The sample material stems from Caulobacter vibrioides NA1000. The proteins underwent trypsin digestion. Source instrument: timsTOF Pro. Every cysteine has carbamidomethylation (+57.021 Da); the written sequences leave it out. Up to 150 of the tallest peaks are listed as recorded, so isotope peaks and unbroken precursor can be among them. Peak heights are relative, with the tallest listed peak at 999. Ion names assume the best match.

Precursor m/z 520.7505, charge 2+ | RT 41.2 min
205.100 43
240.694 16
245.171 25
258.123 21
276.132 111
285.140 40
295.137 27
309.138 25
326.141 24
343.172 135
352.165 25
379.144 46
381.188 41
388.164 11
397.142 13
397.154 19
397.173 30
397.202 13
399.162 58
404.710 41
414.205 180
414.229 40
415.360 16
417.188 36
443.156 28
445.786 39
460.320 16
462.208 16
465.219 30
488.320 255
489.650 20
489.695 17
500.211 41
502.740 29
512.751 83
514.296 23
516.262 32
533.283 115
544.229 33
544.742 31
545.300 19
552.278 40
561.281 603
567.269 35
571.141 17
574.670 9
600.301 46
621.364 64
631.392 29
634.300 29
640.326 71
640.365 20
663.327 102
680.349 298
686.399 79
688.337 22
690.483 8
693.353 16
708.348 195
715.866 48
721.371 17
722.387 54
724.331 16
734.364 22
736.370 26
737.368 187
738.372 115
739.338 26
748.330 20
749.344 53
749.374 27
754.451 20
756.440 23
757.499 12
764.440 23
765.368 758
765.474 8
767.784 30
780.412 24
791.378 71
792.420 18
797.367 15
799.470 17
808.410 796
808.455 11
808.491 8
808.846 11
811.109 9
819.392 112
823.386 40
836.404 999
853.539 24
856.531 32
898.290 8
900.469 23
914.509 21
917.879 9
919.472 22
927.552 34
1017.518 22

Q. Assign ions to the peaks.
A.
836.40: b8
808.41: a8
765.37: b7
561.28: b5
680.35: a6
708.35: b6
737.37: a7
414.21: b4
343.17: b3
533.28: a5
738.37: a7 isotope
819.39: b8-NH3
276.13: y2
205.10: y1
352.17: int FFG
326.14: b3-NH3
258.12: y2-H2O
748.33: b7-NH3

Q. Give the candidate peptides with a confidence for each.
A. RADAFFGAW - 99%

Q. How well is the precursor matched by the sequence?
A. The expected m/z is 520.7511, making the error -1.1 ppm.

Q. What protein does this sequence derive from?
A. TonB dependent receptor (CCNA_03615, A0A0H3CDK2), residues 350 to 358.

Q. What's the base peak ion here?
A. m/z: 836.404 | Ion: b8 | Description: the first 8 residues (RADAFFGA), charge 1+

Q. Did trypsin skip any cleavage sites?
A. 1 missed, following R1.